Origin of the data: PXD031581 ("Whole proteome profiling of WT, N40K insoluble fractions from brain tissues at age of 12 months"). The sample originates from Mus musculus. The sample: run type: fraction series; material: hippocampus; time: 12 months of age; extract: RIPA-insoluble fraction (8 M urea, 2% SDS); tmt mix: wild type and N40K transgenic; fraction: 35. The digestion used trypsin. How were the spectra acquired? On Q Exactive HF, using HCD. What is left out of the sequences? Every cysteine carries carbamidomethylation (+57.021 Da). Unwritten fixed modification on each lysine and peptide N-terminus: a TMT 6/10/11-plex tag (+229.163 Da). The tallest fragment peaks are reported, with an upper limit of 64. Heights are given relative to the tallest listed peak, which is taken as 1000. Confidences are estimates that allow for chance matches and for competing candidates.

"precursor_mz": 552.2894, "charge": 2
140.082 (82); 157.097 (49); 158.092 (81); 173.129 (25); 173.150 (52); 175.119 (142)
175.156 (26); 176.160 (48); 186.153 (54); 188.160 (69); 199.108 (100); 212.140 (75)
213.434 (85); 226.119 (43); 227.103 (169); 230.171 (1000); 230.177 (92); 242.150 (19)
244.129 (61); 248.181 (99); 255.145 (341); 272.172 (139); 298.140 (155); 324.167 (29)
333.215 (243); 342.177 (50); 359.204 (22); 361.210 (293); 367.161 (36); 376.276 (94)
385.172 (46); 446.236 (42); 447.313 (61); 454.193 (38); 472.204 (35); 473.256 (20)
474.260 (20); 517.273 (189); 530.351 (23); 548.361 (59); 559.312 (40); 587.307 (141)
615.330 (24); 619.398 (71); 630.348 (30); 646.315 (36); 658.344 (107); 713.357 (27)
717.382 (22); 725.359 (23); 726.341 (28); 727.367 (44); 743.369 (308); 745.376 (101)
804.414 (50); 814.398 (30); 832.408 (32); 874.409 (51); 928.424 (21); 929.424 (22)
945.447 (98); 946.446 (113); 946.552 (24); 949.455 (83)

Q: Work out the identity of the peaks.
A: 158.092 = y1-17 | 175.119 = y1 | 199.108 = int. PE-28 | 227.103 = int. PE | 230.171 = tag ion | 255.145 = y2-17 | 272.172 = y2 | 298.140 = int. PEA | 333.215 = a1 | 342.177 = y3-17 | 359.204 = y3 | 361.210 = b1 | 385.172 = int. PEAS | 446.236 = y4 | 472.204 = int. PEASS | 517.273 = y5 | 559.312 = a3 | 587.307 = b3 | 630.348 = a4 | 646.315 = y6 | 658.344 = b4 | 717.382 = a5 | 725.359 = y7-18 | 726.341 = y7-17 | 727.367 = b5-18 | 743.369 = y7 | 745.376 = b5 | 804.414 = a6 | 814.398 = b6-18 | 832.408 = b6

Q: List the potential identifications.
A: MPEASSPR, probability 99%

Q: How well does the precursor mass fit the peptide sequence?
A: By calculation the m/z is 552.2895, which means an error of -0.1 ppm.

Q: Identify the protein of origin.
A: Monoglyceride lipase (Mgll, O35678), residues 1 to 8.

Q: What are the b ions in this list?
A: b1, b3, b4, b5 and b6.